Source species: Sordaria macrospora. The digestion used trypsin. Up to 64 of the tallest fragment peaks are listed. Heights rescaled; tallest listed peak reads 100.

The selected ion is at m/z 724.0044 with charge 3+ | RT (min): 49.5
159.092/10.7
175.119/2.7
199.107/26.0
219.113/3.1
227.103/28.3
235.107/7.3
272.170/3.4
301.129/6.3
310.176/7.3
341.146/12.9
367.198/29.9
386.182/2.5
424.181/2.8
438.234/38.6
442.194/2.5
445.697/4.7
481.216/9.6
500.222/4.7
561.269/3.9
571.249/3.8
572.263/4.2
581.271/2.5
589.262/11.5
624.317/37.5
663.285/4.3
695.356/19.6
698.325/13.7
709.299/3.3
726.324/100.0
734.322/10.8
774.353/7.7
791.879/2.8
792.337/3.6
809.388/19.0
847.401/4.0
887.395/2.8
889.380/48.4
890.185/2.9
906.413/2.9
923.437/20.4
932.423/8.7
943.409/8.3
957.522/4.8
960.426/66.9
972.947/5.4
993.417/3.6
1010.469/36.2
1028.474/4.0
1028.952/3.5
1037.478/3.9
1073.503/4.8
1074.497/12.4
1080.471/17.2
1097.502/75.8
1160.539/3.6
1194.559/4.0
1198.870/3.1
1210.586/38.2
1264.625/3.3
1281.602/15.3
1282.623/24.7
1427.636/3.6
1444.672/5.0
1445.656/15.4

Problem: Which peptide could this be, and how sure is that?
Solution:
#1 PENTFHYALSSNNAWAGYK (confidence 0.99)

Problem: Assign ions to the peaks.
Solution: 159.092 [immonium W], 199.107 [a2], 227.103 [b2], 235.107 [internal YA], 301.129 [internal HY], 310.176 [y2], 341.146 [b3], 367.198 [y3], 386.182 [internal TFH], 424.181 [b4-H2O], 438.234 [y4], 442.194 [b4], 500.222 [internal NTFH], 561.269 [a5], 571.249 [b5-H2O], 572.263 [b10-NH3²⁺], 589.262 [b5], 624.317 [y5], 695.356 [y6], 698.325 [a6], 709.299 [b6-NH3], 726.324 [b6], 809.388 [y7], 889.380 [b7], 906.413 [y8-NH3], 923.437 [y8], 932.423 [a8], 960.426 [b8], 1010.469 [y9], 1028.474 [y18-NH3²⁺], 1073.503 [b9], 1080.471 [y10-NH3], 1097.502 [y10], 1160.539 [b10], 1210.586 [y11], 1444.672 [y13]

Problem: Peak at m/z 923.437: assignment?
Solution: m/z 923.437, ion y8, the last 8 residues (NNAWAGYK), charge 1+.